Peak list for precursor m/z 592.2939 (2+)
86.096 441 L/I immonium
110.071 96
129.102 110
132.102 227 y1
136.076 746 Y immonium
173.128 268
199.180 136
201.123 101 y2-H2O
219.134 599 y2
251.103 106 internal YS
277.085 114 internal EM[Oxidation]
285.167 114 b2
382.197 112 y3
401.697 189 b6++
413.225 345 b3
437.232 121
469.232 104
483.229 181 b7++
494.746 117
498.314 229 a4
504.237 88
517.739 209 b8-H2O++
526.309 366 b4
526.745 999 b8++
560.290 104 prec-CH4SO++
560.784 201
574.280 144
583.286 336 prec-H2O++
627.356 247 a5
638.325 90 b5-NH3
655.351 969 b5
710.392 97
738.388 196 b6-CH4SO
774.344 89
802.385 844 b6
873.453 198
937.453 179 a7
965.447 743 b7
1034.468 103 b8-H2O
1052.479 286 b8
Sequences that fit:
- RQQLEM[Oxidation]YSI | confident
Mods: oxidation on M6
Formula: C50H82N14O17S
Precursor error: +2.5 ppm
Explained intensity: 84%
Cleavages seen: 7 of 8
Protein: Small integral membrane protein 19 (SMIM19, Q96E16)
Species: Homo sapiens
Measured neutral mass: 1182.573 Da

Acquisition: The analysed material came from Homo sapiens. Conditions of this sample: run type: fraction series; strain: SK-N-MC expressing HLA-A*02:01; material: cells; health: Ewing sarcoma; treatment: interferon gamma; dose: 100 IU/mL; time: 24 h; extract: HLA class I peptides (bb7.2 immunoprecipitation); fraction: 1. Enzyme field: none; sample not digested. Instrument and fragmentation method: Orbitrap Fusion, HCD.